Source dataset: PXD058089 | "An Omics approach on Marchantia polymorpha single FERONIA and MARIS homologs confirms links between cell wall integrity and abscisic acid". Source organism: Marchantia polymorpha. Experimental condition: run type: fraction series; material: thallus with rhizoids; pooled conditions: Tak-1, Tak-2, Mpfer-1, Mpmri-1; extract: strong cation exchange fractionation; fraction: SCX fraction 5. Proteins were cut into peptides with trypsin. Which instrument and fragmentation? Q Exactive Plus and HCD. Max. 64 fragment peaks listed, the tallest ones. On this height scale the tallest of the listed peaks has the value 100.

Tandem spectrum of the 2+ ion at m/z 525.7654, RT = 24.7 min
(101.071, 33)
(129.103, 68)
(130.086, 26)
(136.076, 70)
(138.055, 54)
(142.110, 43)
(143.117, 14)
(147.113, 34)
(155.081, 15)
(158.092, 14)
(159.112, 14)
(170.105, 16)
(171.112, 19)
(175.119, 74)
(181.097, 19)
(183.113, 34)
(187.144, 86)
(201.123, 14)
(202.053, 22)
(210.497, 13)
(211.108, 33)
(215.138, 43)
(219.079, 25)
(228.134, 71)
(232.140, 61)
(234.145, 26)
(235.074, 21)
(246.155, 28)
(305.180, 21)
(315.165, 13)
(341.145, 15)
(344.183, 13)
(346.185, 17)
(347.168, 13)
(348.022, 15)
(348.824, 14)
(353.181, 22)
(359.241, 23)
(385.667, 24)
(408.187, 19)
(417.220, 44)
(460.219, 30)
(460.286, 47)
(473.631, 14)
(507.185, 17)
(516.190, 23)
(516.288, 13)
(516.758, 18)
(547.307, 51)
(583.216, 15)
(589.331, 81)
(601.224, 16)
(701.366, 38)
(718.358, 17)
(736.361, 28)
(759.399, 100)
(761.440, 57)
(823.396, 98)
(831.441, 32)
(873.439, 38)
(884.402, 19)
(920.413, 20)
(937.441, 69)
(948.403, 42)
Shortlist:
  INSM[+15.9949]ETIAR 99%
Formula: C42H75N13O16S; Monoisotopic mass: 1049.5175 Da; Precursor error: -1.2 ppm; Bond coverage: 8 of 8; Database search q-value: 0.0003; Precursor neutral mass: 1049.516 Da; Order not shown by the fragments: none
Peaks accounted for: 175.12: y(1), 246.16: y(2), 359.24: y(3), 460.29: y(4), 589.33: y(5), 736.36: y(6), 823.40: y(7), 937.44: y(8), 228.13: b(2), 315.17: b(3), 158.09: y(1)-NH3, 718.36: y(6)-H2O, 759.40: y(7)-CH4SO, 873.44: y(8)-CH4SO, 920.41: y(8)-NH3, 460.22: y(8)-H2O(2+), 211.11: b(2)-NH3, 516.76: prec-H2O(2+), 344.18: internal ETI